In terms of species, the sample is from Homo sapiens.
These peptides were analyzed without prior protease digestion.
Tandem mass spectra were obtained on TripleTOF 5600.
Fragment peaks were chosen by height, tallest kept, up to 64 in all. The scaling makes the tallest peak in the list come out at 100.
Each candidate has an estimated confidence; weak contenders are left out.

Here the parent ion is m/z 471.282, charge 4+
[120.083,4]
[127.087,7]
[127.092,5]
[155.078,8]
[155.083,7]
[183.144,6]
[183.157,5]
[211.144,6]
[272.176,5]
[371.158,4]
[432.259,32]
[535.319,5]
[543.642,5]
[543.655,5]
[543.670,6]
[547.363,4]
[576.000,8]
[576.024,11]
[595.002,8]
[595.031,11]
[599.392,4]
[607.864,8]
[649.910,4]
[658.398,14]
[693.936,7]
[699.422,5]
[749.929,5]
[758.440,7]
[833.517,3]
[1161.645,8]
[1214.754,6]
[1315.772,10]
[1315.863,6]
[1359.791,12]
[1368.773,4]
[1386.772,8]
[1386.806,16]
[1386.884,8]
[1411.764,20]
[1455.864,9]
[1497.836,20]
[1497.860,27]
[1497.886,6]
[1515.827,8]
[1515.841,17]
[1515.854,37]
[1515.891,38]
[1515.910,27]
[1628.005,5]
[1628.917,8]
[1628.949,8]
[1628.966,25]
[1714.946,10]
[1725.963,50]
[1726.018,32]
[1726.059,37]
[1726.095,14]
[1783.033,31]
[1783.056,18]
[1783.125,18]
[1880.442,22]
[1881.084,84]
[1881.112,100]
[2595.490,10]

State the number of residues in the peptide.
The peptide is 17 residues long.

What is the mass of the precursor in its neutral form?
1881.099 Da; that is (m/z − 1.00728) times 4.

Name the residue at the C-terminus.
Arginine (R).

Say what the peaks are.
272.176 y2; 1214.754 y10; 607.864 y10^2+; 1315.772 y11; 658.398 y11^2+; 1386.806 y12; 693.936 y12^2+; 1515.891 y13; 758.440 y13^2+; 1628.966 y14; 543.655 y14^3+; 1726.018 y15; 576.000 y15^3+; 432.259 y15^4+; 1783.033 y16; 595.002 y16^3+; 649.910 y11-NH3^2+; 1368.773 y12-H2O; 1497.860 y13-H2O; 749.929 y13-NH3^2+; 120.083 imm(F)

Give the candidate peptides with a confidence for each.
VGPIEATSFILRAVRPR (very strong, 99%)